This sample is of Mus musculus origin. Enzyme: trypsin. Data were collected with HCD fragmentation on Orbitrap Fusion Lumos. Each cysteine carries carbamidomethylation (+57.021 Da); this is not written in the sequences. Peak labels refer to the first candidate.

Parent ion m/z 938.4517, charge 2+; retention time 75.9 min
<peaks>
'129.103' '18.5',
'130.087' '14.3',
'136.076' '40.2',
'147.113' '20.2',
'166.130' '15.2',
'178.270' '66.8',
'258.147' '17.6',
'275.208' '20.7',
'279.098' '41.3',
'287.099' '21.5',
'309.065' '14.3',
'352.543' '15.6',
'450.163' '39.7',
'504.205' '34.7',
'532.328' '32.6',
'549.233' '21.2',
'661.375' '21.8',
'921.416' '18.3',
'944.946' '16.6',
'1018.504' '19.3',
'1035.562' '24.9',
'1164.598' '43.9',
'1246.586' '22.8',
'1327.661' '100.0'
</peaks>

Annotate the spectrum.
147.113: y1+ +K
275.208: y2+ +K
532.328: y4+ +WA
661.375: y5+ +E
1035.562: y8+ +NLF
1164.598: y9+ +E
1327.661: y10+ +Y
279.098: b2+ +YD
450.163: b4+ +GN
549.233: b5+ +V
129.103: y1-H2O+
130.087: y1-NH3+
287.099: internal DGN
136.076: Y immonium

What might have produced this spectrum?
YDGNVYENLFEWAKK
Certainty: secure, 99%
Competing matches: none found

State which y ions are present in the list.
y1, y2, y4, y5, y8, y9 and y10.

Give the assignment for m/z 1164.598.
m/z 1164.598 is labelled y9+, which refers to the last 9 residues (ENLFEWAKK), charge 1+.

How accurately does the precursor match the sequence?
The calculated m/z comes out at 938.4492, for an error of +2.6 ppm.

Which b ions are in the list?
b2, b4 and b5.